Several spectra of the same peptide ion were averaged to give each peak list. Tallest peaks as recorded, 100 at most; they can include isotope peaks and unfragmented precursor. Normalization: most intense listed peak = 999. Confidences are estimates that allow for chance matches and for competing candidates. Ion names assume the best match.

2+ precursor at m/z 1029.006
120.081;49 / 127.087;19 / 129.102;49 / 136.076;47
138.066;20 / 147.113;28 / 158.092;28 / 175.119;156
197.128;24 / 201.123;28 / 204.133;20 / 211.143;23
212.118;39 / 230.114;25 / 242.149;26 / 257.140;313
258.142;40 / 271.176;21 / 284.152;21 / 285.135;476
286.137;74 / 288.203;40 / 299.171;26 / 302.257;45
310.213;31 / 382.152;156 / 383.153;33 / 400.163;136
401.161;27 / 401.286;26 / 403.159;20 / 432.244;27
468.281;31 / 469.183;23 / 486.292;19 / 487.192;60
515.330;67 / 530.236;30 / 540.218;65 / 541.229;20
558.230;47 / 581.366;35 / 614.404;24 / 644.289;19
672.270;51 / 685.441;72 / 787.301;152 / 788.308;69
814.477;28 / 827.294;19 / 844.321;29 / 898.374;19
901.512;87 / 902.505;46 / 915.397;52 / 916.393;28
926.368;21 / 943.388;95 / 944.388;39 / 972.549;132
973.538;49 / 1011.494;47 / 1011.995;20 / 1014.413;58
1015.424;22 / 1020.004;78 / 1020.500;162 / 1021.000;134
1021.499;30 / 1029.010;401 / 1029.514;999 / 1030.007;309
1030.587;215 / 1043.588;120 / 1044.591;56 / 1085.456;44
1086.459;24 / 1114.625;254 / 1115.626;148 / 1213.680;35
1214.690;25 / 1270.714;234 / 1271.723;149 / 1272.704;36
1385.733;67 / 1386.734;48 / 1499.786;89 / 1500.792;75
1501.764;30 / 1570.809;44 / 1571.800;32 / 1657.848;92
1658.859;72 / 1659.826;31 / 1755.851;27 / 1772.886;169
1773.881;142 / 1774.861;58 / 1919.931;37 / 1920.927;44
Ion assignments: 120.08 imm F; 158.09 y1-NH3; 175.12 y1; 230.11 AAS internal; 242.15 VAA internal; 257.14 a2; 258.14 a2 13C; 271.18 y2-NH3; 285.14 b2; 286.14 b2 13C; 288.20 y2; 299.17 GVAA internal; 382.15 b3-H2O; 383.15 b3-H2O 13C; 400.16 b3; 401.16 b3 13C; 401.29 y3; 469.18 b4-H2O; 487.19 b4; 515.33 y4; 530.24 a5; 540.22 b5-H2O; 541.23 b5-H2O 13C; 558.23 b5; 614.40 y5; 672.27 b6; 685.44 y6; 787.30 b7; 788.31 b7 13C; 814.48 y7; 827.29 b8-NH3; 844.32 b8; 901.51 y8; 902.51 y8 13C; 915.40 a9; 916.39 a9 13C; 926.37 b9-NH3; 943.39 b9; 944.39 b9 13C; 972.55 y9; 973.54 y9 13C; 1014.41 b10; 1015.42 b10 13C; 1020.00 parent-H2O++; 1020.50 parent-NH3++; 1021.00 parent-NH3++ 13C; 1021.50 parent-NH3++ 13C2; 1029.01 parent++; 1043.59 y10; 1044.59 y10 13C; 1085.46 b11; 1086.46 b11 13C; 1114.63 y11; 1115.63 y11 13C; 1213.68 y12; 1214.69 y12 13C; 1270.71 y13; 1271.72 y13 13C; 1385.73 y14; 1386.73 y14 13C; 1499.79 y15; 1500.79 y15 13C; 1570.81 y16; 1571.80 y16 13C; 1657.85 y17; 1658.86 y17 13C; 1755.85 y18-NH3; 1772.89 y18; 1773.88 y18 13C; 1774.86 y18 13C2; 1919.93 y19; 1920.93 y19 13C
Peptide candidates:
1) HFDSANDGVAAASEAVNLLR (near certain)
Calculated mass: 2055.9974 Da
Intensity explained: 72%
Organism: Escherichia coli
Order not shown by the fragments: none

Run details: Sample origin: Escherichia coli. Dissociation method: HCD.